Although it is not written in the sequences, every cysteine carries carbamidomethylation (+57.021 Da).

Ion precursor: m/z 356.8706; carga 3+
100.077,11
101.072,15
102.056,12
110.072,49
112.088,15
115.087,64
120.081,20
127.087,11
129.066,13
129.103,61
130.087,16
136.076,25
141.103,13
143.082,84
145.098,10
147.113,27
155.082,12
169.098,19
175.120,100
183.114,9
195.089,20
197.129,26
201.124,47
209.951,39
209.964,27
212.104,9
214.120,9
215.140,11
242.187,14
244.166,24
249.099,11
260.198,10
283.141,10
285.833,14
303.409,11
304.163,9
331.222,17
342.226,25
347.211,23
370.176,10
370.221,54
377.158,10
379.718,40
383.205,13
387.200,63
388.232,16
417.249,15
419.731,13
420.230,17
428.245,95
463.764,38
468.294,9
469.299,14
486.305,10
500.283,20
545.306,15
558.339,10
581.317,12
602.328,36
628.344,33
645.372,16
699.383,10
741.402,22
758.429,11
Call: AAAPGGAIERR
P(correct): 99%
PTMs: none; Theoretical neutral mass: 1067.5836 Da; Precursor mass error: +6.0 ppm; Explained intensity: 36%; Stretches of unproven order: G5-E9
Peak identities: immonium E = 102.056, immonium R-NH3 = 112.088, a2 = 115.087, b2 = 143.082, y1 = 175.120, PGG internal = 212.104, b3 = 214.120, APGG internal = 283.141, y8³⁺ = 285.833, y2 = 331.222, y7²⁺ = 379.718, y8-NH3²⁺ = 419.731, y8²⁺ = 428.245, y9²⁺ = 463.764, y7-NH3 = 741.402, y7 = 758.429

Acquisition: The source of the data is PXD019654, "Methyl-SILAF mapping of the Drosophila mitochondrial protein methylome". Species sampled: Drosophila melanogaster. Protease for the digest: trypsin. The technique used to fragment the peptides was HCD.